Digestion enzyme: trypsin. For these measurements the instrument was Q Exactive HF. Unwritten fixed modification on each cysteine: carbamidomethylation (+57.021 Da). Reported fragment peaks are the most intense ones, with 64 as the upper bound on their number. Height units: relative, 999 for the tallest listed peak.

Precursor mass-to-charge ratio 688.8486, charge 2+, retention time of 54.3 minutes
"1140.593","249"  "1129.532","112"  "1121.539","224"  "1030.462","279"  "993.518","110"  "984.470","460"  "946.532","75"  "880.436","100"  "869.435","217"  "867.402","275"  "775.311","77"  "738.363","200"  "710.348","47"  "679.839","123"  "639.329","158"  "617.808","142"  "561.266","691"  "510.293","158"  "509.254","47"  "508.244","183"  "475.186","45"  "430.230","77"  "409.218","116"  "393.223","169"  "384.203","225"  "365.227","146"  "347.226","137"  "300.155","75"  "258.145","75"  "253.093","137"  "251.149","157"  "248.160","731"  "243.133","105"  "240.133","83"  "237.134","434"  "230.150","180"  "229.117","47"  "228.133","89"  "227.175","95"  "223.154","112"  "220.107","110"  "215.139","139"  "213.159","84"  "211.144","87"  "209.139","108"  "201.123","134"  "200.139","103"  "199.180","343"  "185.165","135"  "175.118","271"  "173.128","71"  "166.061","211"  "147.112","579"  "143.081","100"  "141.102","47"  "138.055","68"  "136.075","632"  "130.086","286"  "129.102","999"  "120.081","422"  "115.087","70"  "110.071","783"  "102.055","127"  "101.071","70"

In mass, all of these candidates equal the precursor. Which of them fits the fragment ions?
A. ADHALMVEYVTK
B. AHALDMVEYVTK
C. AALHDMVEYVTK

Candidate C, AALHDMVEYVTK.

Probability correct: 99%
Ion assignments:
| m/z | ion |
|---|---|
| 129.10 | y1-H2O |
| 110.07 | immonium H |
| 248.16 | y2 |
| 561.27 | y9^2 |
| 136.08 | immonium Y |
| 147.11 | y1 |
| 984.47 | y8 |
| 130.09 | y1-NH3 |
| 1030.46 | b9 |
| 867.40 | b8 |
| 1121.54 | y9 |
| 869.44 | y7 |
| 738.36 | b7 |
| 508.24 | b5 |
| 230.15 | y2-H2O |
| 393.22 | b4 |
| 510.29 | y4 |
| 639.33 | y5 |
| 251.15 | LH internal |
| 365.23 | a4 |
| 617.81 | y10^2 |
| 347.23 | y3 |
| 253.09 | HD internal |
| 201.12 | VT internal |
| 102.06 | immonium E |
| 679.84 | precursor-H2O^2 |
| 1129.53 | b10 |
| 223.15 | LH-CO internal |
| 143.08 | b2 |
| 173.13 | VT-CO internal |
| 115.09 | a2 |
| 229.12 | VE internal |
| 475.19 | DMVE internal |